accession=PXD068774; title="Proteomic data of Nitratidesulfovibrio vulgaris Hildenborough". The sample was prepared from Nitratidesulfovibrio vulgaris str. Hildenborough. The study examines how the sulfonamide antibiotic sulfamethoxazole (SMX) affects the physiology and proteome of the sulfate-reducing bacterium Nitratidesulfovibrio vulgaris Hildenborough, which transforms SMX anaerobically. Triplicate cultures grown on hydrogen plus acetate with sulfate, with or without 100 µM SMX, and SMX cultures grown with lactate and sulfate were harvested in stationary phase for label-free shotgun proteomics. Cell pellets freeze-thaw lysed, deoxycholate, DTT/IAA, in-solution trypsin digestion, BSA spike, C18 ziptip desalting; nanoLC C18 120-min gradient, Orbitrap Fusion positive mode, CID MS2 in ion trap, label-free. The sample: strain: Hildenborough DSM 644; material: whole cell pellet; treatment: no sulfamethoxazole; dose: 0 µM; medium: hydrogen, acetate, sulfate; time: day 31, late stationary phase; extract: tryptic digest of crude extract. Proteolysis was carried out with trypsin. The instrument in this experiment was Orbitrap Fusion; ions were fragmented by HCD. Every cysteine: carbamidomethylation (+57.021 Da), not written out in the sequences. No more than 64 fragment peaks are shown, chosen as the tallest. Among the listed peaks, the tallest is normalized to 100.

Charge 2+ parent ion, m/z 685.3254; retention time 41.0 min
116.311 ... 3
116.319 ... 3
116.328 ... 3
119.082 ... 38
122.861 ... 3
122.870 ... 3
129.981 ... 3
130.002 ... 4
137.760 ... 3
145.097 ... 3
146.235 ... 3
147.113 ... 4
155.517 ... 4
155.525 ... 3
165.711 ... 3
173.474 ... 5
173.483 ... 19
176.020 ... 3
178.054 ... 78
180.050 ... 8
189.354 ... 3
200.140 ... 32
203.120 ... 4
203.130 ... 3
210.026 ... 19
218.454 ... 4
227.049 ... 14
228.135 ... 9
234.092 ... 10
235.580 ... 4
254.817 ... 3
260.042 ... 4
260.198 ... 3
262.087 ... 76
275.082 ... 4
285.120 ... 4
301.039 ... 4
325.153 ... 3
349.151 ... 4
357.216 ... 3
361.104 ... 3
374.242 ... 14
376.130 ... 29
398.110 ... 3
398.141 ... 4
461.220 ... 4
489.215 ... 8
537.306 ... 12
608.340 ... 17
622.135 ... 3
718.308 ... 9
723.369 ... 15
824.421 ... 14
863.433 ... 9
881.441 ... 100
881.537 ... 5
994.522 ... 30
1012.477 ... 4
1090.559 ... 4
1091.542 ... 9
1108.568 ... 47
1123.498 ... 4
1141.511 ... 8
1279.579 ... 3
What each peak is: 147.113 = y1, 200.140 = int. NL-CO, 228.135 = int. NL, 234.092 = a2, 260.198 = y2, 262.087 = b2, 275.082 = int. CN, 349.151 = int. AYN, 357.216 = y3-NH3, 374.242 = y3, 376.130 = b3, 461.220 = a4, 489.215 = b4, 537.306 = y4, 608.340 = y5, 723.369 = y6, 824.421 = y7, 863.433 = y8-H2O, 881.441 = y8, 994.522 = y9, 1090.559 = y10-H2O, 1091.542 = y10-NH3, 1108.568 = y10
Proposed sequence: TCNLGTDAYNLK
ID confidence: 99%
Formula: C57H92N16O21S
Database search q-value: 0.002
Protein match: OmpA family protein (DVU_1422, Q72C62)
Neutral mass: 1368.636 Da
Cleavage: one end was not made by the enzyme
Order not fixed by the main ion series: T1-C2